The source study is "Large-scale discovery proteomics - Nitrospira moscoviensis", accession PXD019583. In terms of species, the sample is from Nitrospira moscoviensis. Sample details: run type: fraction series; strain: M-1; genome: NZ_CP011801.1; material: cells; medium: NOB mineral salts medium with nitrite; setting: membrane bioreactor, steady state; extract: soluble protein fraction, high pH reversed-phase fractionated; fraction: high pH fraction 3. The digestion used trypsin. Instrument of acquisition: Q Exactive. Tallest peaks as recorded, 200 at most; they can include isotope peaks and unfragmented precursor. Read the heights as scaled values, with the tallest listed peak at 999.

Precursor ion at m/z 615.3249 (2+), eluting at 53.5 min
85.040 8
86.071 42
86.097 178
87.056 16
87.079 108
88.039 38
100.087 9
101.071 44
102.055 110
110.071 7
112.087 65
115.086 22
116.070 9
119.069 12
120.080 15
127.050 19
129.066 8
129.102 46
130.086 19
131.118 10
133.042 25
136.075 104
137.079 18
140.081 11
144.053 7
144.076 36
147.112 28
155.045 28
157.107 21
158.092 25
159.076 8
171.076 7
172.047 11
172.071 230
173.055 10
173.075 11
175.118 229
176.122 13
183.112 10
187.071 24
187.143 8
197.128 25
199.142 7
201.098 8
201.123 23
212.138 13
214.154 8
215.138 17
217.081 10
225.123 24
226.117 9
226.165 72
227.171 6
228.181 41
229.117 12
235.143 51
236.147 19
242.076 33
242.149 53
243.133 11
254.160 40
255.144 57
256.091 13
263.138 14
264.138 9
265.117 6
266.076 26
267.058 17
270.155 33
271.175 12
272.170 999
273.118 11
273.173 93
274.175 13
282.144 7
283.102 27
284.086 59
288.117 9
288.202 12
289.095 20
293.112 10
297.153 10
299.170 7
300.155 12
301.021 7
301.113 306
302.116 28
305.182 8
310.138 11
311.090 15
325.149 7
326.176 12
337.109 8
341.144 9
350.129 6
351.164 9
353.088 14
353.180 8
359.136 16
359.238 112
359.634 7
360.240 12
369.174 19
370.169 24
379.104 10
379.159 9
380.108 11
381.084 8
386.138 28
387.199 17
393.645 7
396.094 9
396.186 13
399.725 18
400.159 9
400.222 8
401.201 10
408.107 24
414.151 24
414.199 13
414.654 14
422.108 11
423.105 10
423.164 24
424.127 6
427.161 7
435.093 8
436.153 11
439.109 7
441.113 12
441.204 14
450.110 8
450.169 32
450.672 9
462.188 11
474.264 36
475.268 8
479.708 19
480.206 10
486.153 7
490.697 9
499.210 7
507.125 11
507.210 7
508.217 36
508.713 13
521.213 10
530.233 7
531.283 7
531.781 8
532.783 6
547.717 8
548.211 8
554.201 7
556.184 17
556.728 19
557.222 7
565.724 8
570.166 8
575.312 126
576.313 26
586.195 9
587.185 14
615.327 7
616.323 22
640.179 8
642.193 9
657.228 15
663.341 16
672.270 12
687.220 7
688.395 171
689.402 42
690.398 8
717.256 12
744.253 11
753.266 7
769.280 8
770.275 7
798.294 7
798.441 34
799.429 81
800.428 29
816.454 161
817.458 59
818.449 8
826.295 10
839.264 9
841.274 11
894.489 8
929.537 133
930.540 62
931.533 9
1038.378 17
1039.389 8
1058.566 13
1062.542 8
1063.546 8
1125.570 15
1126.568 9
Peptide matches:
  NGEIQLTDALR	very strong
Monoisotopic mass: 1228.6412 Da
Precursor error: -4.8 ppm
Bond coverage: 9 of 10
From protein: UTP--glucose-1-phosphate uridylyltransferase (galU, A0A0K2GG59)
Residues: 226-236
Protein's organism: Nitrospira moscoviensis
Explained peaks:
* 175.12 = y_1 +R
* 288.20 = y_2 +L
* 359.24 = y_3 +A
* 474.26 = y_4 +D
* 575.31 = y_5 +T
* 688.40 = y_6 +L
* 816.45 = y_7 +Q
* 929.54 = y_8 +I
* 172.07 = b_2 +NG
* 301.11 = b_3 +E
* 414.20 = b_4 +I
* 157.11 = y_1-H2O
* 158.09 = y_1-NH3
* 271.18 = y_2-NH3
* 798.44 = y_7-H2O
* 799.43 = y_7-NH3
* 399.73 = y_7-H2O++
* 155.05 = b_2-NH3
* 283.10 = b_3-H2O
* 284.09 = b_3-NH3
* 396.19 = b_4-H2O
* 87.06 = a_1
* 144.08 = a_2
* 273.12 = a_3
* 615.33 = precursor++
* 159.08 = int. GE-CO
* 187.07 = int. GE
* 187.14 = int. LT-CO
* 197.13 = int. LT-H2O
* 214.15 = int. IQ-CO
* 215.14 = int. LT
* 217.08 = int. TD
* 225.12 = int. EI-H2O
* 242.15 = int. IQ
* 243.13 = int. EI
* 282.14 = int. GEI-H2O
* 288.12 = int. TDA
* 300.16 = int. GEI
* 401.20 = int. LTDA
* 86.10 = imm L/I
* 88.04 = imm D
* 101.07 = imm Q
* 102.06 = imm E
* 112.09 = imm R-NH3
* 173.08 = b_2 13C
* 176.12 = y_1 13C
* 302.12 = b_3 13C
* 360.24 = y_3 13C
* 400.22 = y_7-H2O++ 13C
* 475.27 = y_4 13C
* 576.31 = y_5 13C
* 689.40 = y_6 13C
* 800.43 = y_7-NH3 13C
* 817.46 = y_7 13C
* 930.54 = y_8 13C